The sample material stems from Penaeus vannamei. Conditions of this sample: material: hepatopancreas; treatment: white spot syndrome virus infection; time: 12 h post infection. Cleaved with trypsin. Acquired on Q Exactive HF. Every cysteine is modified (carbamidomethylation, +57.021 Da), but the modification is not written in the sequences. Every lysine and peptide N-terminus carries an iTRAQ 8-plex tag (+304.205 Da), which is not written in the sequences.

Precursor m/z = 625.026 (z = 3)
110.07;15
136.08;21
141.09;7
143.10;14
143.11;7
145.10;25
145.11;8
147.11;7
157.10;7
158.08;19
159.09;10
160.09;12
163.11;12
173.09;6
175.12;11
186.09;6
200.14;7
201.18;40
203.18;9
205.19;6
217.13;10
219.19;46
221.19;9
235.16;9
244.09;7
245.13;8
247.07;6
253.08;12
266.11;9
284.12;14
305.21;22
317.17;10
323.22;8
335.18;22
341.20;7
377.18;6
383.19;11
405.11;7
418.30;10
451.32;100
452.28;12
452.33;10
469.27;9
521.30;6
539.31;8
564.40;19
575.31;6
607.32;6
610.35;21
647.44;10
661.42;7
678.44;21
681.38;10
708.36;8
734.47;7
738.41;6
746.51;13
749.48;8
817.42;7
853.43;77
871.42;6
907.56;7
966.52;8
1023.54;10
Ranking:
#1 FSAAGDIGTANIK (confidence 0.99)
Modifications: only the fixed ones
Calculated mass: 1872.0566 Da
Share of listed intensity explained: 37%
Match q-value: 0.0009
Measured neutral mass: 1872.056 Da
Ion assignments: {"244.09": "internal-AGD", "451.32": "y1", "452.28": "b1", "521.30": "b2-H2O", "539.31": "b2", "564.40": "y2", "610.35": "b3", "661.42": "y3-NH3", "678.44": "y3", "681.38": "b4", "738.41": "b5", "749.48": "y4", "853.43": "b6", "907.56": "y6", "966.52": "b7", "1023.54": "b8"}